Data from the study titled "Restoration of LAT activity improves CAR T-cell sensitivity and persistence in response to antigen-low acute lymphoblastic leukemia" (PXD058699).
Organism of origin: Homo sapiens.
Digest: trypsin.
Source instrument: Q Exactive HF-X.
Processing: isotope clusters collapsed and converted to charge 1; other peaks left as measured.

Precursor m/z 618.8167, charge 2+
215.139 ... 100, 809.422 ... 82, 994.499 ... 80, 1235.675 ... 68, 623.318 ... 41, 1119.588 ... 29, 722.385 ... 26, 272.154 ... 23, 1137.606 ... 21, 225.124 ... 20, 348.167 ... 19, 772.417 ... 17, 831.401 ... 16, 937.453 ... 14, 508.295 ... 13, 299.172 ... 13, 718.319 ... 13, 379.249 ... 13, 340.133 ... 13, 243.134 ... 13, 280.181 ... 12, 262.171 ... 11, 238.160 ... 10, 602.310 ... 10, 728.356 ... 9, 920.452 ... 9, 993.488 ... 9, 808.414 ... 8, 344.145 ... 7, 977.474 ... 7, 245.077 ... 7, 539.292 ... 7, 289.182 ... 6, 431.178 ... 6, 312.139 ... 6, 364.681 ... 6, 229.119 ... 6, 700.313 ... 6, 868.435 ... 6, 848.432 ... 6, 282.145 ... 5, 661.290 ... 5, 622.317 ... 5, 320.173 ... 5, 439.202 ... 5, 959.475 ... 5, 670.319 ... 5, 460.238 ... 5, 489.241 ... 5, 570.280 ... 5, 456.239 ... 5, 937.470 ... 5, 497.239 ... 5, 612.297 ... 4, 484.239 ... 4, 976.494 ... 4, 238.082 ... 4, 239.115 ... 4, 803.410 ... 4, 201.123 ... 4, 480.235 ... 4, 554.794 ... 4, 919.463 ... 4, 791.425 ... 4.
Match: EIGQSVDEVEK[+4.0251] [99%]
Mods: a SILAC label on K11; Theoretical neutral mass: 1235.6183 Da; Bond coverage: 8 of 10; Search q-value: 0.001; Protein: Spectrin beta chain, non-erythrocytic 1 (SPTBN1, Q01082); Neutral mass: 1235.619 Da; Order taken from the database: E1-I2, E10-K11
Fragment annotation:
215.139 ... 100 a2, 809.422 ... 82 y7, 994.499 ... 80 y9, 1235.675 ... 68 ?, 623.318 ... 41 y5, 1119.588 ... 29 ?, 722.385 ... 26 y6, 272.154 ... 23 ?, 1137.606 ... 21 ?, 225.124 ... 20 b2-H2O, 348.167 ... 19 ?, 772.417 ... 17 ?, 831.401 ... 16 ?, 937.453 ... 14 ?, 508.295 ... 13 y4, 299.172 ... 13 internal IGQ, 718.319 ... 13 ?, 379.249 ... 13 y3, 340.133 ... 13 ?, 243.134 ... 13 b2, 280.181 ... 12 y2, 262.171 ... 11 y2-H2O, 238.160 ... 10 ?, 602.310 ... 10 ?, 728.356 ... 9 ?, 920.452 ... 9 y8-NH3, 993.488 ... 9 ?, 808.414 ... 8 ?, 344.145 ... 7 internal VDE, 977.474 ... 7 y9-NH3, 245.077 ... 7 internal DE, 539.292 ... 7 ?, 289.182 ... 6 ?, 431.178 ... 6 internal SVDE, 312.139 ... 6 ?, 364.681 ... 6 ?, 229.119 ... 6 internal EV, 700.313 ... 6 ?, 868.435 ... 6 ?, 848.432 ... 6 ?, 282.145 ... 5 b3-H2O, 661.290 ... 5 ?, 622.317 ... 5 ?, 320.173 ... 5 ?, 439.202 ... 5 ?, 959.475 ... 5 ?, 670.319 ... 5 ?, 460.238 ... 5 y8-H2O 2+, 489.241 ... 5 y9-NH3 2+, 570.280 ... 5 ?, 456.239 ... 5 ?, 937.470 ... 5 y8, 497.239 ... 5 b5-H2O, 612.297 ... 4 ?, 484.239 ... 4 ?, 976.494 ... 4 y9-H2O, 238.082 ... 4 ?, 239.115 ... 4 ?, 803.410 ... 4 ?, 201.123 ... 4 internal EV-CO, 480.235 ... 4 ?, 554.794 ... 4 ?, 919.463 ... 4 y8-H2O, 791.425 ... 4 ?.